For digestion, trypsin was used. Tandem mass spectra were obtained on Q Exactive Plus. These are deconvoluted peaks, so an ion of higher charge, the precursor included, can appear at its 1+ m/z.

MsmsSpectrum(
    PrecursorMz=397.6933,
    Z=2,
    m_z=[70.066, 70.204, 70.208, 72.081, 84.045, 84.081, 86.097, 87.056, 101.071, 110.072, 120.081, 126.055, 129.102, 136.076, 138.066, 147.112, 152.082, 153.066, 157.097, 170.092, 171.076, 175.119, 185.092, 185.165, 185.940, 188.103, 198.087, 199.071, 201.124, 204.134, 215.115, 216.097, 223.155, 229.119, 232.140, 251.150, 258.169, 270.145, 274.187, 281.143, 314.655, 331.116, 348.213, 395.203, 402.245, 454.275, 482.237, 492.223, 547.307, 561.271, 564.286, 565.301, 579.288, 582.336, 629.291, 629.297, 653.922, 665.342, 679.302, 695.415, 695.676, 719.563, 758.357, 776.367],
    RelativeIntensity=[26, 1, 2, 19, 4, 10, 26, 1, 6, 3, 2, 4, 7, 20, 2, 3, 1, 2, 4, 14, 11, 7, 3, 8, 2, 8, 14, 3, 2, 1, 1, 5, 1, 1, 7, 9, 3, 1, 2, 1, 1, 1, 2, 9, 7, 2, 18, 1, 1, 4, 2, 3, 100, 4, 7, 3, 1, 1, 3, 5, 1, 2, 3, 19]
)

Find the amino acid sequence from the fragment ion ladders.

Given a precursor m/z of 397.6933 and a charge of 2+, the neutral mass equals 793.372 Da.

y series, read from the C-terminus, beginning at water plus a proton (19.018):
y1 175.119: +156.101 = R
y2 232.140: +57.021 = G
y3 395.203: +163.063 = Y
y4 482.237: +87.034 = S
y5 579.288: +97.051 = P
Between the last y ion and the whole peptide (MH+): 215.09 = a gap that could be N + T, or Q + S

What the steps support is [215.09 Da]PSYGR; they leave the rest open.

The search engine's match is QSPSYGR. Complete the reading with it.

215.09: QS, 215.091 by calculation
Whole peptide: calculated 793.372 Da, measured 793.372.

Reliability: 99%
What each peak is: imm(P) 70.07, imm(Q-NH3) 84.05, a1 101.07, imm(Y) 136.08, int(SP-CO) 157.10, y1 175.12, int(SP) 185.09, a2 188.10, b2-H2O 198.09, b2-NH3 199.07, y2-NH3 215.12, b2 216.10, y2 232.14, y5-H2O^2 281.14, y3 395.20, y4 482.24, y5 579.29